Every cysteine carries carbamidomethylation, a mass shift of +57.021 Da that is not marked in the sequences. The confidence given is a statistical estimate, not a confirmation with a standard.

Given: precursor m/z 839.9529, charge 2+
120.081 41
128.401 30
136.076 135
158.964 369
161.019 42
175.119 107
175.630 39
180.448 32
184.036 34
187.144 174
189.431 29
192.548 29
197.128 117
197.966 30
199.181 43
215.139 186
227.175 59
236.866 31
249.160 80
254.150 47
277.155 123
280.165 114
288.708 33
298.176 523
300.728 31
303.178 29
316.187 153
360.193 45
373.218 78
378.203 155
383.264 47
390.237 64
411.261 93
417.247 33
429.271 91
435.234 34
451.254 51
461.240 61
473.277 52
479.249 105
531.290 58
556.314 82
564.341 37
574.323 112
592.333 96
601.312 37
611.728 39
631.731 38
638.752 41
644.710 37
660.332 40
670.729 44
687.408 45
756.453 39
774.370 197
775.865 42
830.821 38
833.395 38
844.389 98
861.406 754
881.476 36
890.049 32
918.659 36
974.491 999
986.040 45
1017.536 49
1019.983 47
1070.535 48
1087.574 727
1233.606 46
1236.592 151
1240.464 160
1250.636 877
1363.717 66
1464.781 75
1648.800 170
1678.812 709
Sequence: ITTLYILSNENLER (99%)
Formula: C74H123N19O25
Precursor mass error: -1.5 ppm
Matched intensity: 66%
Cleavages seen: 11 of 13
Protein match: Tritrans,polycis-undecaprenyl-diphosphate synthase (geranylgeranyl-diphosphate specific) (uppS, A0A060HKY1)
Position in protein: 98-111
Observed mass: 1677.891 Da
Explained peaks:
y1+	175.119
y3+	417.247
y4+	531.290
y5+	660.332
y6+	774.370
y7+	861.406
y8+	974.491
y9+	1087.574
y10+	1250.636
y11+	1363.717
y12+	1464.781
b2+	215.139
b3+	316.187
b4+	429.271
b5+	592.333
y10-NH3+	1233.606
b2-H2O+	197.128
b3-H2O+	298.176
b4-H2O+	411.261
b5-H2O+	574.323
b6-H2O+	687.408
a2+	187.144
a5+	564.341
internal-IL-CO	199.181
internal-IL	227.175
internal-LY-CO	249.160
internal-LY	277.155
internal-TLY-H2O	360.193
internal-TLY	378.203
internal-LYI	390.237
internal-TTLY	479.249
Y immonium	136.076

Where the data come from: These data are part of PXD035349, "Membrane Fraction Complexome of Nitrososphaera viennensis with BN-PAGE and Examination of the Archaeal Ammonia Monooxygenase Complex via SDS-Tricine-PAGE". The sample was taken from Nitrososphaera viennensis EN76. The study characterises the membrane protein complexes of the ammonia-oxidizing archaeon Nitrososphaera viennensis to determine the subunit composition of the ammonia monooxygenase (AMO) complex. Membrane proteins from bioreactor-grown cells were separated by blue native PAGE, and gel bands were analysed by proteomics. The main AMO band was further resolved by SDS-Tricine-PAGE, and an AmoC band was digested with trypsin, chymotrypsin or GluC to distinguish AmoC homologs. Sample details: strain: EN76; material: membrane fraction; medium: freshwater medium with ammonium chloride and pyruvate; setting: continuous bioreactor culture; extract: n-dodecyl-beta-D-maltoside solubilised membrane proteins, gel bands. The peptides come from proteins digested with trypsin. Instrument | Q Exactive HF. Charge deconvolution was applied to those fragments whose charge was readable.